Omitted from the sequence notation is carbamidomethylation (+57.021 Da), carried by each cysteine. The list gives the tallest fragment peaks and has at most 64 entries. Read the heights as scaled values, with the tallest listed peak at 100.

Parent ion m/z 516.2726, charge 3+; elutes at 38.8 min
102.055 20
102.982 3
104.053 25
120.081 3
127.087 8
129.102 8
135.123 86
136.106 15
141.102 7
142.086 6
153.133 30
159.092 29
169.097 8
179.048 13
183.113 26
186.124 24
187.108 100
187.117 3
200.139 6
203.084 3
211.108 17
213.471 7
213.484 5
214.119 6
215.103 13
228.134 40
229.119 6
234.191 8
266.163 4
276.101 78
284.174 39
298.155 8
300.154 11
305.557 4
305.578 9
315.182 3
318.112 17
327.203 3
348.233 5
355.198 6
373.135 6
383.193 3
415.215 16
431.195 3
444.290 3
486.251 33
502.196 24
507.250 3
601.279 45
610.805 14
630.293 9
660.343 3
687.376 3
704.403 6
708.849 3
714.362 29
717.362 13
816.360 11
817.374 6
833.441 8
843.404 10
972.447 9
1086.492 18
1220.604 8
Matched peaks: 102.055 imm. E, 104.053 imm. M, 135.123 y1-H2O, 136.106 y1-NH3, 153.133 y1, 200.139 a2, 211.108 b2-NH3, 228.134 b2, 266.163 y2-H2O, 284.174 y2, 300.154 internal LDA, 318.112 internal DAM, 327.203 b3, 348.233 internal NVK[Label:13C(6)], 373.135 internal NEE, 415.215 y3, 431.195 internal LDAM, 444.290 b4-NH3, 486.251 y4, 507.250 internal K[Label:13C(6)]NEE, 601.279 y5, 610.805 y10²⁺, 660.343 y11²⁺, 687.376 b6-NH3, 704.403 b6, 708.849 y12-NH3²⁺, 714.362 y6, 717.362 y12²⁺, 833.441 b7, 843.404 y7, 972.447 y8, 1086.492 y9, 1220.604 y10
Match: LNVK[Label:13C(6)]NEELDAMMK[Label:13C(6)] [secure]
Theoretical neutral mass: 1545.7934 Da; Precursor mass error: +1.7 ppm; Explained intensity: 55%; Measured neutral mass: 1545.796 Da; Order not fixed by the main ion series: none

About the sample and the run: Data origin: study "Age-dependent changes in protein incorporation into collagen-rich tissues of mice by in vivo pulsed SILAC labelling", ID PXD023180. Species sampled: Mus musculus. Recorded for this sample: treatment: pulsed SILAC heavy lysine diet. The proteins underwent trypsin digestion. Method used for fragmentation: HCD.